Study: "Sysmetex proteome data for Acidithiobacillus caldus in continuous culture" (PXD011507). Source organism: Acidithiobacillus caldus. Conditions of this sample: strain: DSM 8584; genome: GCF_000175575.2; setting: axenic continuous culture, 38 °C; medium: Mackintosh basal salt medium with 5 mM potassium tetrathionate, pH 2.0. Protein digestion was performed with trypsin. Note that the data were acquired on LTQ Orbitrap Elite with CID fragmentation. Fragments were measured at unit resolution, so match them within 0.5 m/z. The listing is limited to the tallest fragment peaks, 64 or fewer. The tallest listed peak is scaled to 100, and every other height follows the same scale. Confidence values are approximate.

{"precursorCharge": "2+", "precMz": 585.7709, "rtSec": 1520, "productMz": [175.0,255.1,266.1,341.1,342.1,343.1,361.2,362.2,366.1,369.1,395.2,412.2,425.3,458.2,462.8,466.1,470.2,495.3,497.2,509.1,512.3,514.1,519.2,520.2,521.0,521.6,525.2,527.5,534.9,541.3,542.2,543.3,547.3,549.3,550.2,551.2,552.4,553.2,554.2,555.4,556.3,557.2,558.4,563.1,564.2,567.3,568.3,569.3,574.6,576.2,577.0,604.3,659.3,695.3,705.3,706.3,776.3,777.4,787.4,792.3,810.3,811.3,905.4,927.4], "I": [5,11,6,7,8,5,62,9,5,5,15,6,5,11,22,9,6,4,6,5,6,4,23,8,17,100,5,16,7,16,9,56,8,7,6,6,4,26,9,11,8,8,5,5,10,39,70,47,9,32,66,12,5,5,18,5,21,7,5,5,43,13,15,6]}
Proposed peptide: GAHEATGADWR
Posterior probability: 0.99
Modifications: none
Theoretical neutral mass: 1169.5214 Da
Matched intensity: 48%
Cleavages seen: 10 of 10
Observed mass: 1169.527 Da
Order taken from the database: none
Fragment ions:
| m/z | ion |
|---|---|
| 175.0 | y1 |
| 266.1 | b3 |
| 361.2 | y2 |
| 362.2 | y2 isotope |
| 395.2 | b4 |
| 458.2 | y3-H2O |
| 466.1 | b5 |
| 521.6 | y9++ |
| 547.3 | y4 |
| 549.3 | b6-H2O |
| 557.2 | y10++ |
| 567.3 | b6 |
| 577.0 | precursor-H2O++ |
| 604.3 | y5 |
| 695.3 | b8 |
| 705.3 | y6 |
| 706.3 | y6 isotope |
| 776.3 | y7 |
| 777.4 | y7 isotope |
| 792.3 | b9-H2O |
| 810.3 | b9 |
| 811.3 | b9 isotope |
| 905.4 | y8 |